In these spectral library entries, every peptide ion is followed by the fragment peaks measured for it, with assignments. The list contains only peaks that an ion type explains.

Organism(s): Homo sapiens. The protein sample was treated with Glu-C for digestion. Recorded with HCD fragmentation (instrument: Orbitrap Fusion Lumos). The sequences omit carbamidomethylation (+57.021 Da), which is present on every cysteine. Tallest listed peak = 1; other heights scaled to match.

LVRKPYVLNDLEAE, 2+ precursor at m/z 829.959
136.076, 0.110 <immonium Y>
148.061, 0.444 <y1>
185.165, 0.379 <a2>
201.088, 0.143 <y2-H2O>
213.160, 0.213 <b2>
219.098, 0.503 <y2>
343.162, 0.453 <int LND>
369.261, 0.258 <b3>
472.204, 0.194 <int NDLE>
497.357, 0.248 <b4>
591.342, 0.184 <b10-NH3^2>
591.840, 0.212 <b10-NH3^2 isotope>
599.852, 0.762 <b10^2>
600.353, 1.000 <b10^2 isotope>
656.395, 0.208 <b11^2>
656.896, 0.327 <b11^2 isotope>
712.407, 0.184 <b12-NH3^2>
720.916, 0.345 <b12^2>
756.430, 0.180 <b13^2>
756.934, 0.321 <b13^2 isotope>
821.454, 0.115 <p-NH3^2>
856.541, 0.424 <b7>
941.630, 0.124 <a8>
969.626, 0.319 <b8>
1198.698, 0.352 <b10>
1199.699, 0.381 <b10 isotope>
1440.816, 0.140 <b12>
Confidence: very strong, 99%

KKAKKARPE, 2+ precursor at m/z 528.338
84.081, 0.595 <immonium K-NH3>
245.115, 0.204 <y2>
257.199, 0.309 <b2>
328.237, 0.142 <b3>
400.244, 0.176 <y7^2>
464.295, 0.614 <y8^2>
519.832, 0.350 <p-NH3^2>
600.353, 0.392 <y5>
728.447, 0.216 <y6>
799.485, 1.000 <y7>
927.579, 0.355 <y8>
Confidence: very strong, 99%

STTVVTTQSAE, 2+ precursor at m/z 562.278
84.045, 0.088 <immonium E-H2O>
101.071, 0.113 <immonium Q>
102.055, 0.094 <immonium E>
130.050, 0.177 <y1-H2O>
131.082, 0.078 <int SA-CO>
148.061, 1.000 <y1>
159.077, 0.134 <int SA>
161.092, 0.136 <a2>
171.077, 0.091 <b2-H2O>
173.129, 0.100 <int TV-CO>
189.087, 0.196 <b2>
198.088, 0.082 <int QS-H2O>
201.087, 0.055 <y2-H2O>
201.124, 0.171 <int TV>
216.098, 0.089 <int QS>
219.098, 0.373 <y2>
230.114, 0.255 <int TQ>
272.125, 0.673 <b3-H2O>
290.135, 0.161 <b3>
299.135, 0.080 <int TQS-H2O>
300.192, 0.087 <int TVV>
306.130, 0.146 <y3>
313.151, 0.099 <int TTQ-H2O>
317.146, 0.094 <int TQS>
331.162, 0.091 <int TTQ>
361.209, 0.097 <a4>
371.193, 0.676 <b4-H2O>
389.204, 0.375 <b4>
416.178, 0.133 <y4-H2O>
418.194, 0.111 <int TTQS>
434.189, 0.151 <y4>
460.278, 0.065 <a5>
470.262, 0.140 <b5-H2O>
488.272, 0.154 <b5>
517.226, 0.065 <y5-H2O>
535.237, 0.128 <y5>
571.308, 0.065 <b6-H2O>
589.319, 0.064 <b6>
618.273, 0.057 <y6-H2O>
636.284, 0.104 <y6>
672.357, 0.054 <b7-H2O>
Confidence: very strong, 99%

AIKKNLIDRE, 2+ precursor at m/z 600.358
86.096, 0.100 <immonium L/I>
130.049, 0.039 <y1-H2O>
148.060, 0.106 <y1>
157.133, 0.348 <a2>
185.128, 0.094 <b2>
242.186, 0.068 <int IK>
257.196, 0.176 <int KK>
304.161, 0.232 <y2>
419.185, 0.103 <y3>
444.249, 0.097 <y7^2>
484.320, 0.048 <int IKKN>
499.782, 0.156 <y8-NH3^2>
508.296, 0.849 <y8^2>
532.270, 0.172 <y4>
564.840, 0.098 <y9^2>
591.845, 0.278 <p-NH3^2>
645.353, 0.160 <y5>
759.394, 0.823 <y6>
870.473, 0.038 <y7-NH3>
887.487, 1.000 <y7>
896.552, 0.081 <b8>
1015.579, 0.445 <y8>
Confidence: very strong, 99%